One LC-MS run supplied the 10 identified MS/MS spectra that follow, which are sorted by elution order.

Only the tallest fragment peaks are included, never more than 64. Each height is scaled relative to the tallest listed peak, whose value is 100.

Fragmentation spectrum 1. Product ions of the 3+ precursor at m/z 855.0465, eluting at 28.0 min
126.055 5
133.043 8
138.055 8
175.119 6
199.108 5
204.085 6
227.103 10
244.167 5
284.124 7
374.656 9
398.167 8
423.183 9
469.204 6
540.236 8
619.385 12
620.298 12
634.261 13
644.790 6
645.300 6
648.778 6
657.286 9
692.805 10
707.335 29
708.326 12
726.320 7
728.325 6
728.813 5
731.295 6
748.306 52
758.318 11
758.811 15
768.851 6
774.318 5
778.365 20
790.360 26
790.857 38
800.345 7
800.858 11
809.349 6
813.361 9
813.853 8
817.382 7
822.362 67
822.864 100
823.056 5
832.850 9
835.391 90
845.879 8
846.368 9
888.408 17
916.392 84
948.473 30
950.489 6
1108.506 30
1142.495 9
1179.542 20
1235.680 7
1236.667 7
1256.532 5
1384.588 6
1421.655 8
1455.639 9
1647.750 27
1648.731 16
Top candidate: TRTC[Carbamidomethyl]DNPAPEGGGAAC[Carbamidomethyl]LGASSETQR
Match confidence: 99%
Labelled peaks: immonium C(cam) (133.04); y1 (175.12); internal PE-CO (199.11); internal PE (227.10); internal PEG (284.12); b6^2 (374.66); internal DNPA (398.17); b7^2 (423.18); internal PEGGGA (469.20); y5 (620.30); b5 (634.26); y13-H2O^2 (645.30); b13-NH3^2 (648.78); b13^2 (657.29); b14^2 (692.81); y6 (707.34); b15^2 (728.33); b6 (748.31); y7 (778.37); y8-H2O (817.38); y8 (835.39); b8 (916.39); y9 (948.47); y10 (1108.51); b10 (1142.50); y11 (1179.54); b12 (1256.53); b14 (1384.59); y15 (1421.66); b15 (1455.64); y17 (1647.75)

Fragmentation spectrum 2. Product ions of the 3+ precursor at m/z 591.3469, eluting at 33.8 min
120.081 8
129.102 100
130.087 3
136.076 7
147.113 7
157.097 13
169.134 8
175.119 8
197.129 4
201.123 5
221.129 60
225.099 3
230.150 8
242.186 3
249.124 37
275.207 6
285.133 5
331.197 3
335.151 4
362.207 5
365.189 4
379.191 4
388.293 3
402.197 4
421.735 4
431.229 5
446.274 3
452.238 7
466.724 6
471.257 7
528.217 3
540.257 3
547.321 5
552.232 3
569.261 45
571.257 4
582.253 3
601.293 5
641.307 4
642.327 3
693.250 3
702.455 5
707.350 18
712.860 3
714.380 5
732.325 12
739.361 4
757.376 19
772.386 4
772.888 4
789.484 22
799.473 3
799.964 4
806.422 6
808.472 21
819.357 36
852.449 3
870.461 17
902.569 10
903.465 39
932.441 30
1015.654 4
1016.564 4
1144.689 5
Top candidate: GVGGTQKEIISSNILKK
Match confidence: 99%
Labelled peaks: a2 (129.10); y1-NH3 (130.09); y1 (147.11); b2 (157.10); y2 (275.21); b8^2 (379.19); y3 (388.29); internal ISSN (402.20); y6 (702.46); b8-H2O (739.36); b8 (757.38); y7 (789.48); y15-H2O^2 (799.47); y15-NH3^2 (799.96); y15^2 (808.47); b9-H2O (852.45); b9 (870.46); y8 (902.57); y9 (1015.65); y10 (1144.69)

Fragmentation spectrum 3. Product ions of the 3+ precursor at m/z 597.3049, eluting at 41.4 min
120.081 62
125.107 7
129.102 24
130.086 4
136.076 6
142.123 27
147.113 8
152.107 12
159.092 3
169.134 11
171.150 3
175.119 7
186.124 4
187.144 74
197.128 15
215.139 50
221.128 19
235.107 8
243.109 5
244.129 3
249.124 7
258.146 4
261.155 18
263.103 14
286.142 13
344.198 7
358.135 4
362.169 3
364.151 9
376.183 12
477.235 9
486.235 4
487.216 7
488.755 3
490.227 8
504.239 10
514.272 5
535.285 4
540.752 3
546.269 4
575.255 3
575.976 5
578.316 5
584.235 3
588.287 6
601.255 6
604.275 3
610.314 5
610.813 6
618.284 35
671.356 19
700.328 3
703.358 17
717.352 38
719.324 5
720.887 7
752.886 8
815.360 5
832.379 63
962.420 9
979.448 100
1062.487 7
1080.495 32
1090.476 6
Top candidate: ADVVWKDEIM[Oxidation]NAARR
Match confidence: 90%
Labelled peaks: immonium W (159.09); y1 (175.12); a3 (258.15); b3 (286.14); y8^2 (488.76); y9-CH4SO^2 (514.27); y13^3 (535.29); y9^2 (546.27); prec-CH4SO^3 (575.98); y10-CH4SO^2 (578.32); y10^2 (610.31); y10^2 iso1 (610.81); y11-CH4SO^2 (671.36); y11^2 (703.36); y6-NH3 (717.35); y12-CH4SO^2 (720.89); y12^2 (752.89)
Further peaks fit a co-eluting peptide: LTFDVNQDNK (2+, m/z 597.29): y1 (147.11); b2 (215.14); y2 (261.16); y3 (376.18); b4 (477.24); y4 (504.24); y5 (618.28); y7 (832.38); y8 (979.45); y9 (1080.50)

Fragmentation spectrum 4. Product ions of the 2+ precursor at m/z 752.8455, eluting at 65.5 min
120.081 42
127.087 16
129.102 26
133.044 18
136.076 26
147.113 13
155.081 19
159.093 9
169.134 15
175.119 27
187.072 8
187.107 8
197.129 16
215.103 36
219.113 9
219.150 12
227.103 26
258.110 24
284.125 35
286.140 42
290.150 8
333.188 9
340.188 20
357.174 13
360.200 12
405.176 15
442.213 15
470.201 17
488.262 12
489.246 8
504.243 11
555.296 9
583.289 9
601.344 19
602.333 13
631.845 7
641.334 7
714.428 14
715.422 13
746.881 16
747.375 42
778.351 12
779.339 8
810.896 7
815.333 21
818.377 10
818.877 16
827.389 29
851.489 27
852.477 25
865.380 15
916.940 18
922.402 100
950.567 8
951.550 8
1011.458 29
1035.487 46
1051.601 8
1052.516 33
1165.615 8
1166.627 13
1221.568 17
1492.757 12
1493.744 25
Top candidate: GPEWIGSGWSDASR
Match confidence: 99%
Labelled peaks: a2 (127.09); b2 (155.08); immonium W (159.09); y1 (175.12); b3 (284.13); y3 (333.19); b4 (470.20); a5 (555.30); b5 (583.29); y7 (778.35); y8 (865.38); y9 (922.40); y10 (1035.49); y11 (1221.57)

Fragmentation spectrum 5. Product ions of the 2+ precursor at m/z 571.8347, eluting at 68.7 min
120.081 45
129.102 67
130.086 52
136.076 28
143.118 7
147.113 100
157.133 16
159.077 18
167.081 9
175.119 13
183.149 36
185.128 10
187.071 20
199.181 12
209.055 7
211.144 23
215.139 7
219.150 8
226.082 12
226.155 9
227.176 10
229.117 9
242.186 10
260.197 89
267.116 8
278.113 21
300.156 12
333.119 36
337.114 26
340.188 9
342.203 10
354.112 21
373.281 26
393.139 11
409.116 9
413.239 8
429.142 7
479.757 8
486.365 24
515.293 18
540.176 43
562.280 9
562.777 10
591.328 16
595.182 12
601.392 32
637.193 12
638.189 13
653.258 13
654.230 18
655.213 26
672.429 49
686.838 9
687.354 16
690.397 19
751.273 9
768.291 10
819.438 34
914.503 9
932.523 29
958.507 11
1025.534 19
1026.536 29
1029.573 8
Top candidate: LPLEVMVVSR
Match confidence: 99%
Labelled peaks: y1 (175.12); a2 (183.15); b2 (211.14); y9^2 (515.29); y5 (591.33); y6 (690.40); y7 (819.44); y8-H2O (914.50); y8 (932.52); y9 (1029.57)

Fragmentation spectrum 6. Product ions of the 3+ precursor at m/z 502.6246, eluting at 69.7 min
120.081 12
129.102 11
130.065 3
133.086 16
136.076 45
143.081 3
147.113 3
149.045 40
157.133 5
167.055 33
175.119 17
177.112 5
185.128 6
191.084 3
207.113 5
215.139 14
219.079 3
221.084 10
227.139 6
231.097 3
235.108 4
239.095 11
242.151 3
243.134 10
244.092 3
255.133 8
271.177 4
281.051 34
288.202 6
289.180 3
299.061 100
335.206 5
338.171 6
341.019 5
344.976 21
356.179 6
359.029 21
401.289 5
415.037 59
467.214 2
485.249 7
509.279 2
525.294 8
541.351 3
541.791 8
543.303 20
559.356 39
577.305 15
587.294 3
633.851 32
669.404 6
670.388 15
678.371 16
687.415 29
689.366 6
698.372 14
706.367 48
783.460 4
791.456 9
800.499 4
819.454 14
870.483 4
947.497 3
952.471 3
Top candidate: RIWSYLQGTLLR
Match confidence: 99%
Labelled peaks: immonium Y (136.08); y1 (175.12); y2-NH3 (271.18); y2 (288.20); y6-H2O^2 (335.21); y3 (401.29); b4-H2O (525.29); b4 (543.30); y5 (559.36); y6-H2O (669.40); y6-NH3 (670.39); a5 (678.37); y6 (687.42); b5 (706.37); a6 (791.46); y7 (800.50); b6 (819.45)

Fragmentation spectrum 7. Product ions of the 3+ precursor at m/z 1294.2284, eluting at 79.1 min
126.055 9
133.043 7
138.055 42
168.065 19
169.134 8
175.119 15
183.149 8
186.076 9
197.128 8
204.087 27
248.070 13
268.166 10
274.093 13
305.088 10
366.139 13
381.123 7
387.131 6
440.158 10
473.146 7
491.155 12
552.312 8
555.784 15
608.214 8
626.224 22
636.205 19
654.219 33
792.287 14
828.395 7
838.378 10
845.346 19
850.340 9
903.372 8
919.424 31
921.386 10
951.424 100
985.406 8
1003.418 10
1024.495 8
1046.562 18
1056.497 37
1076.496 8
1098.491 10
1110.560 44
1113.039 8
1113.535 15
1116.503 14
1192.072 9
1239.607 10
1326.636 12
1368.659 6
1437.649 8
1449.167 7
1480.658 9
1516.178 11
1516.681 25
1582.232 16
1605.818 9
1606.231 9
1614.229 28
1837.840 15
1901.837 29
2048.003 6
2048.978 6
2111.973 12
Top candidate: ADSC[Carbamidomethyl]GYPVASTC[Carbamidomethyl]NDGTLPIPEC[Carbamidomethyl]FEEPGKM[Oxidation]EYTLR
Match confidence: 90%
Labelled peaks: immonium C(cam) (133.04); internal PV-CO (169.13); y1 (175.12); internal PV (197.13); internal SC[Carbamidomethyl] (248.07); internal PVA (268.17); internal C[Carbamidomethyl]GY (381.12); internal PEC[Carbamidomethyl] (387.13); b5-H2O (473.15); b5 (491.16); y4 (552.31); y9^2 (555.78); a6 (626.22); b6-H2O (636.21); b6 (654.22); internal PEC[Carbamidomethyl]FEE (792.29); y6 (828.40); y13^2 (838.38); b8 (850.34); b9-H2O (903.37); y15-CH4SO^2 (919.42); b9 (921.39); y15^2 (951.42); y17-CH4SO^2 (1024.50); y9-CH4SO (1046.56); y17^2 (1056.50); y9 (1110.56); y18^2 (1113.04); y18^2 iso1 (1113.54); y20^2 (1192.07); y10 (1239.61); y11 (1368.66); y25^2 (1480.66); y26^2 (1516.18); y26^2 iso1 (1516.68); y28-CH4SO^2 (1582.23); y28^2 (1614.23); y15-CH4SO (1837.84); y15 (1901.84); y17 (2111.97)

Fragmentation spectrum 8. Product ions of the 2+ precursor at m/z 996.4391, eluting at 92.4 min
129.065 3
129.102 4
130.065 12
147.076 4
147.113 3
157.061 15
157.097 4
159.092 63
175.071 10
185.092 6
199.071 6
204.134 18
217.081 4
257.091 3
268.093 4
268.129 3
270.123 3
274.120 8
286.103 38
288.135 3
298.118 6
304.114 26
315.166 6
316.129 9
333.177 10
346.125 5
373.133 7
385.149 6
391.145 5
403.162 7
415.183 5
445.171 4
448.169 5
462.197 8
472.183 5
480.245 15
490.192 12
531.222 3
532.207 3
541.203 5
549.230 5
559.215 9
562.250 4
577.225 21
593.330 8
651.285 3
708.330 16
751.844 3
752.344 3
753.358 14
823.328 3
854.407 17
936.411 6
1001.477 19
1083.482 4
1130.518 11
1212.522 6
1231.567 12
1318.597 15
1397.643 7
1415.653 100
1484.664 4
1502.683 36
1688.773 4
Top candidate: SSEWSPSTEFTC[Carbamidomethyl]LFEGK
Match confidence: 99%
Labelled peaks: y1-H2O (129.10); a2 (147.08); y1 (147.11); b2-H2O (157.06); internal SP-CO (157.10); immonium W (159.09); b2 (175.07); internal SP (185.09); internal SE-H2O (199.07); y2 (204.13); internal SE (217.08); internal WS (274.12); b3-H2O (286.10); internal EW-CO (288.14); internal EW-H2O (298.12); b3 (304.11); y3-H2O (315.17); internal EW (316.13); y3 (333.18); internal SEW-H2O (385.15); internal SEW (403.16); internal PSTE (415.18); a4 (462.20); b4-H2O (472.18); y4 (480.25); b4 (490.19); a5 (549.23); b5-H2O (559.22); internal PSTEF (562.25); b5 (577.23); y5 (593.33); y11-NH3^2 (651.29); y12^2 (708.33); y13^2 (751.84); y13^2 iso1 (752.34); y6 (753.36); y7 (854.41); y8 (1001.48); y9 (1130.52); y10 (1231.57); y11 (1318.60); y12-H2O (1397.64); y12 (1415.65); y13-H2O (1484.66); y13 (1502.68); y14 (1688.77)

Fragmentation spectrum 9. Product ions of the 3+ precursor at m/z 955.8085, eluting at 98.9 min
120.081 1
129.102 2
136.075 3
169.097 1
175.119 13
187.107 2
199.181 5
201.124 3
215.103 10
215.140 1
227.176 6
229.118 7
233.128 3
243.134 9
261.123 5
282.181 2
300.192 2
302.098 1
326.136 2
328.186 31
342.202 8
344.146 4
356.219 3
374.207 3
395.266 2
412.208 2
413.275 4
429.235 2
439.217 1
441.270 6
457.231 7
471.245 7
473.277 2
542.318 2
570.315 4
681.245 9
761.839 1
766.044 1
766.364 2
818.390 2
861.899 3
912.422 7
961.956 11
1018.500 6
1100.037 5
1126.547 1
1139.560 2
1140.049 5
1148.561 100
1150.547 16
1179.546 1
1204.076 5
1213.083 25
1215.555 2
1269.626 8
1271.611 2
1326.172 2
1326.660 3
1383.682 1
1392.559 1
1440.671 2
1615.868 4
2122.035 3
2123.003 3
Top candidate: VDLLEPYIVTSIIITNREDC[Carbamidomethyl]C[Carbamidomethyl]ADR
Match confidence: 99%
Labelled peaks: immonium Y (136.08); y1 (175.12); a2 (187.11); internal LL-CO (199.18); internal VT (201.12); b2 (215.10); internal IT (215.14); internal LL (227.18); internal DL (229.12); internal PY-CO (233.13); internal LE (243.13); internal PY (261.12); a3 (300.19); b3 (328.19); internal DLL (342.20); internal LLE (356.22); internal PYI (374.21); a4 (413.28); b4 (441.27); internal DLLE (471.25); internal PYIV (473.28); a5 (542.32); b5 (570.32); y5 (681.25); y12^2 (761.84); y13^2 (818.39); y14^2 (861.90); y15^2 (912.42); y16^2 (961.96); y17^2 (1018.50); y18^2 (1100.04); y19-H2O^2 (1139.56); y19-NH3^2 (1140.05); y19^2 (1148.56); y20-H2O^2 (1204.08); y20^2 (1213.08); y21^2 (1269.63); y22^2 (1326.17); y23^2 (1383.68); y11-NH3 (1392.56)

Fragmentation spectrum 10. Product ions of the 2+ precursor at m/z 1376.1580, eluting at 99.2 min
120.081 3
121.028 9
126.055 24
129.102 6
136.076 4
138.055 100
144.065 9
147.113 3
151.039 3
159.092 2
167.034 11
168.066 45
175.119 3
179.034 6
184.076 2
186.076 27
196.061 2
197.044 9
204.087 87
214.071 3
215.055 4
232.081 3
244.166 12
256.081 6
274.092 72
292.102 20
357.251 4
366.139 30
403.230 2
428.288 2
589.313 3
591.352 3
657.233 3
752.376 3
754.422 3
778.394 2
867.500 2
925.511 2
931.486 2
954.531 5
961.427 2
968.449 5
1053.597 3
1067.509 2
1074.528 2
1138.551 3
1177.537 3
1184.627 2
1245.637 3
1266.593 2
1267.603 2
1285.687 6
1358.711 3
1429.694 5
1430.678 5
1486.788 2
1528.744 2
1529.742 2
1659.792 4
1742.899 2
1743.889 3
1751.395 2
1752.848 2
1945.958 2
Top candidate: VGGGYGSTQATIMVYQAVSEYWANAK
Match confidence: 90%
Labelled peaks: a2 (129.10); immonium Y (136.08); y1 (147.11); immonium W (159.09); y4 (403.23); y5 (589.31); y6 (752.38); b11-H2O (961.43); y8 (968.45); y9 (1067.51); b12-H2O (1074.53); y10 (1138.55); y11 (1266.59); y11 iso1 (1267.60); y12 (1429.69); y13 (1528.74); y13 iso1 (1529.74); y14 (1659.79)

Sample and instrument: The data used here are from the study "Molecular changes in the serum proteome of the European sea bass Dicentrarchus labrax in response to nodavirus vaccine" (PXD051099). organism=Dicentrarchus labrax. The study characterises the serum proteome of European sea bass by shotgun proteomics and compares serum from fish vaccinated against red-spotted grouper nervous necrosis nodavirus (RGNNV) with serum from unvaccinated fish. Conditions of this sample: material: blood serum. Proteins were subjected to digestion with trypsin. Instrument = Orbitrap Exploris 480.